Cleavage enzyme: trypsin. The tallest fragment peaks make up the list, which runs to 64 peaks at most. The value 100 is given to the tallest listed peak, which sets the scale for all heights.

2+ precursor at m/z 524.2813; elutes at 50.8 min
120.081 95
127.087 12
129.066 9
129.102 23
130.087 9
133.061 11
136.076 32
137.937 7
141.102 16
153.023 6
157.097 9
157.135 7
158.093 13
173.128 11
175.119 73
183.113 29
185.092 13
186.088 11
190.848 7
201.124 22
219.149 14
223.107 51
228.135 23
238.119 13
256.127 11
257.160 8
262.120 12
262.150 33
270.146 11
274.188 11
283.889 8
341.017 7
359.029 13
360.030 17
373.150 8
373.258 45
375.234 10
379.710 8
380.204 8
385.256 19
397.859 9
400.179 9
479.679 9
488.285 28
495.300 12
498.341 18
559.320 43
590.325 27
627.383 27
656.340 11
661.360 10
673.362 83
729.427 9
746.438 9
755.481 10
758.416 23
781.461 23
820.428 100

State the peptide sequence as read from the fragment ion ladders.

A precursor at m/z 524.2813 with charge 2+ means a neutral mass of 1046.548 Da.

y series read C-terminus first; origin at water plus a proton (19.018):
y1 175.119: +156.101 = R
y2 274.188: +99.069 = V
y3 373.258: +99.070 = V
y4 488.285: +115.027 = D
y5 559.320: +71.035 = A
y6 673.362: +114.042 = N
y7 820.428: +147.066 = F
Last y -> MH+ (whole peptide): 227.13 = perhaps A + R, or L/I + N, or Q + V (order unknown)

b ions: N-terminus first, starting mass one proton (1.007):
b ion 129.066: +128.059 = perhaps Q, or A + G (order unknown)
b ion 228.135: +99.069 = V

Reading, N- to C-terminus: [gap 128.059]VFNADVVR (unresolved stretches are given as masses).

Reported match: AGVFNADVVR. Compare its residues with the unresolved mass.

Gap 128.059 -> AG (128.059)
Calculated mass 1046.551 Da; observed 1046.548 Da.

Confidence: 99%
Interpreted peaks: y1+ 175.119 | y2+ 274.188 | y3+ 373.258 | y4+ 488.285 | y5+ 559.320 | y6+ 673.362 | y7+ 820.428 | b2+ 129.066 | b3+ 228.135 | y1-NH3+ 158.093 | y2-NH3+ 257.160 | y6-NH3+ 656.340 | GV-CO internal 129.102 | GV internal 157.097 | NA internal 186.088 | FN internal 262.120 | imm(F) 120.081